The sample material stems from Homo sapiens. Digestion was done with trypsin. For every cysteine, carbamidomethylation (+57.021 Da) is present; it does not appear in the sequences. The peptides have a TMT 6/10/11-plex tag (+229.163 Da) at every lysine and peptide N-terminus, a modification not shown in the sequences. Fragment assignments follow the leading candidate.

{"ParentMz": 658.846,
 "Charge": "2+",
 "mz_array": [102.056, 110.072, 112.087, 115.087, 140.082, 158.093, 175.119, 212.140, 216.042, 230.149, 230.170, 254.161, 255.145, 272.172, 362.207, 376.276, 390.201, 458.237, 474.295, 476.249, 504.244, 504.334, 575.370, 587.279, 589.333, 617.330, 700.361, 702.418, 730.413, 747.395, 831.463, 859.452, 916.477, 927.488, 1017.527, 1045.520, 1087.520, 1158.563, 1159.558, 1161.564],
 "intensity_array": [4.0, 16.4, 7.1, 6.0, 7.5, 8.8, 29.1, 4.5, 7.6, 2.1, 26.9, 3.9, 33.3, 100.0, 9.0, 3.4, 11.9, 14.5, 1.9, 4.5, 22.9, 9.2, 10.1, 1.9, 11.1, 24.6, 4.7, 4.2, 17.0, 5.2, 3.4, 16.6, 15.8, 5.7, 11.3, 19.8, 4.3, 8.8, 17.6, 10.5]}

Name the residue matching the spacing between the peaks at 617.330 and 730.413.
A difference of 113.083 is observed; it matches leucine or isoleucine (L/I), residue mass 113.084.

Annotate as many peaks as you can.
175.119 [y1 +R] | 272.172 [y2 +P] | 458.237 [y4 +GE] | 587.279 [y5 +E] | 700.361 [y6 +L] | 927.488 [y8 +NL] | 390.201 [b1 +C] | 504.244 [b2 +N] | 617.330 [b3 +L] | 730.413 [b4 +L] | 859.452 [b5 +E] | 916.477 [b6 +G] | 1045.520 [b7 +E] | 158.093 [y1-NH3] | 254.161 [y2-H2O] | 255.145 [y2-NH3] | 362.207 [a1] | 476.249 [a2] | 589.333 [a3] | 702.418 [a4] | 831.463 [a5] | 1017.527 [a7] | 102.056 [imm(E)] | 112.087 [imm(R-NH3)] | 230.170 [whole tag]

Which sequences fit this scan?
CNLLEGEPR
Match probability: 0.99

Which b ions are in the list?
b1, b2, b3, b4, b5, b6 and b7.